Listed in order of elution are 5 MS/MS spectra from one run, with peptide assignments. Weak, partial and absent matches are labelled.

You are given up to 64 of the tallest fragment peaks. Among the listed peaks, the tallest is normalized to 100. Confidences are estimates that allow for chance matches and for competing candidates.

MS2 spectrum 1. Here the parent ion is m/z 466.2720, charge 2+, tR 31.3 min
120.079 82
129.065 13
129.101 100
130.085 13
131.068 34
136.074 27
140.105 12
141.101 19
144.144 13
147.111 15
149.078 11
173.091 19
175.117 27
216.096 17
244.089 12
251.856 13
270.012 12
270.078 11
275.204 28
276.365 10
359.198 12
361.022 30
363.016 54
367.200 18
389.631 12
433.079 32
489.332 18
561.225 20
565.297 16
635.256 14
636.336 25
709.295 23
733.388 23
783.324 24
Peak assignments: none
Possible sequences: no peptide assigned
Measured neutral mass: 930.529 Da

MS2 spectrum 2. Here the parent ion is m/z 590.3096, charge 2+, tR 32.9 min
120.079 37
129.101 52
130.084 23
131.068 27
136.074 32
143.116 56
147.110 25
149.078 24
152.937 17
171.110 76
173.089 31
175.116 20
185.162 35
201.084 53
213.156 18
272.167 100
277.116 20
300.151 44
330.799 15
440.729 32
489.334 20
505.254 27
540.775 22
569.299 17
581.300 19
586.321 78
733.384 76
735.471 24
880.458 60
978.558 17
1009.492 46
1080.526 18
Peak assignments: 171.110 (b2), 143.116 (a2), 129.101 (y1-18), 1009.492 (y9), 120.079 (imm(F)), 505.254 (y4), 147.110 (y1), 130.084 (y1-17), 581.300 (p-18^2+), 1080.526 (y10)
Possible sequences:
* VAGRFSGTQEK, 85%
Modifications: none; Molecular formula: C50H82N16O17; Measured neutral mass: 1178.605 Da; Residues the ladder does not order: G3-G7, T8-E10

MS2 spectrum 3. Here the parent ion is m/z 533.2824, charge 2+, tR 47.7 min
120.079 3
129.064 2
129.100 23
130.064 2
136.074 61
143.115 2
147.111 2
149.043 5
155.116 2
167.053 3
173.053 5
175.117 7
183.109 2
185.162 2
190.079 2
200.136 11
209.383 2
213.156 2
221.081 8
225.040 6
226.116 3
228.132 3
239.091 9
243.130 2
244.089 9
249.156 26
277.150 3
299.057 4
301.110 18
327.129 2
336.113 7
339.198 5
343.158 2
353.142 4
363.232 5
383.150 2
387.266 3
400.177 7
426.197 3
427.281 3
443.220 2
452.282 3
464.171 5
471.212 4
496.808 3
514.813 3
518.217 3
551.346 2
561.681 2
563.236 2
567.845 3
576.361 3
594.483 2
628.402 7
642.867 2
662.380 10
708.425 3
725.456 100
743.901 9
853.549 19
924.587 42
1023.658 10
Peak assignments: none
Possible sequences: no peptide assigned
Measured neutral mass: 1064.550 Da

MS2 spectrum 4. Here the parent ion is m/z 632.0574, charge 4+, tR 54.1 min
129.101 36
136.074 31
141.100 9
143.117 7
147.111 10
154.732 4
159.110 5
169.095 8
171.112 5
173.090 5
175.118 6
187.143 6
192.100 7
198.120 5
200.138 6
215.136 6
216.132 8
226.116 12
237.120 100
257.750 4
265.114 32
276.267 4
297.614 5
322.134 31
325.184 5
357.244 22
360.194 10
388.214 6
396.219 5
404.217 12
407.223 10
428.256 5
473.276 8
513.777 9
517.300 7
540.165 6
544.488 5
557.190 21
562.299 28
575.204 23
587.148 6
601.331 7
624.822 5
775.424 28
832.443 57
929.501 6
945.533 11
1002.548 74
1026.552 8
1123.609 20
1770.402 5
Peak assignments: none
Possible sequences: no confident match
Measured neutral mass: 2524.200 Da

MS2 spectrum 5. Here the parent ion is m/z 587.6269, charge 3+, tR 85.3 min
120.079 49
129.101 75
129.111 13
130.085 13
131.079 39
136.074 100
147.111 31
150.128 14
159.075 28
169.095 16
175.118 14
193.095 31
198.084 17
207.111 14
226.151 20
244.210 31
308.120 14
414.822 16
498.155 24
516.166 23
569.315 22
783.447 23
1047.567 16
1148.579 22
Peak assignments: none
Possible sequences: unassigned
Measured neutral mass: 1759.859 Da

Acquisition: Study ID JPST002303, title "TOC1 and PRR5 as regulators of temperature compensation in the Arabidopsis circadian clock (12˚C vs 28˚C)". Material from Arabidopsis thaliana was analysed. Digestion protease: trypsin. Spectra were recorded on Orbitrap Exploris 480 using HCD fragmentation.